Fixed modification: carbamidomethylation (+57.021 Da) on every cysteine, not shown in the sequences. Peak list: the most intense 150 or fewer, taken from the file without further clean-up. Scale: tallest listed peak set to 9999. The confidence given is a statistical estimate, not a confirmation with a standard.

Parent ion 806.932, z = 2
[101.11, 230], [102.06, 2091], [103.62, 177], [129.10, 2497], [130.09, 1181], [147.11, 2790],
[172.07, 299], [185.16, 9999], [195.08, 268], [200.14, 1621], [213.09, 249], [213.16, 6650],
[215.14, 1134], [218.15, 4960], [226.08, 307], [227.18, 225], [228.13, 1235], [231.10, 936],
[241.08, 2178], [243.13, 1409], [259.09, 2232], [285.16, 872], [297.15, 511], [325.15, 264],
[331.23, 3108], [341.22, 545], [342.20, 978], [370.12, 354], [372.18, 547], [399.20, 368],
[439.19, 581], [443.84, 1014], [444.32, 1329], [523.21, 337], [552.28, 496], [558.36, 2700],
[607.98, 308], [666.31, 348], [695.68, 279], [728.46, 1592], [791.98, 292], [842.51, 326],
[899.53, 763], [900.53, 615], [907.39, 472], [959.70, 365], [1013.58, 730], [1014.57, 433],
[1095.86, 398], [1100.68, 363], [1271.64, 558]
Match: VLEEENGNGINIIAK, 99%
PTMs: none
Chemical formula: C69H117N19O25
Theoretical neutral mass: 1611.8468 Da
Share of listed intensity explained: 86%
Backbone bonds with an ion: 11 of 14
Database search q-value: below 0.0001
Protein match: Pyruvate kinase (pyk, A0AAE6M8U2)
Protein positions: 205-219
Precursor neutral mass: 1611.849 Da
Order not fixed by the main ion series: V1-L2, G9-I10
Fragment ions: 147.11 (y1) | 218.15 (y2) | 331.23 (y3) | 444.32 (y4) | 558.36 (y5) | 728.46 (y7) | 842.51 (y8) | 899.53 (y9) | 1013.58 (y10) | 213.16 (b2) | 342.20 (b3) | 129.10 (y1-H2O) | 130.09 (y1-NH3) | 200.14 (y2-H2O) | 185.16 (a2) | 172.07 (internal NG) | 215.14 (internal LE-CO) | 227.18 (internal II) | 228.13 (internal IN) | 231.10 (internal EE-CO) | 241.08 (internal EE-H2O) | 243.13 (internal LE) | 259.09 (internal EE) | 285.16 (internal NGI) | 341.22 (internal INI) | 372.18 (internal LEE) | 399.20 (internal NGIN) | 101.11 (imm(K)) | 102.06 (imm(E))

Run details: Experimental condition: material: cell pellet. Enzyme used for proteolysis: trypsin. The peptides were measured on Q Exactive.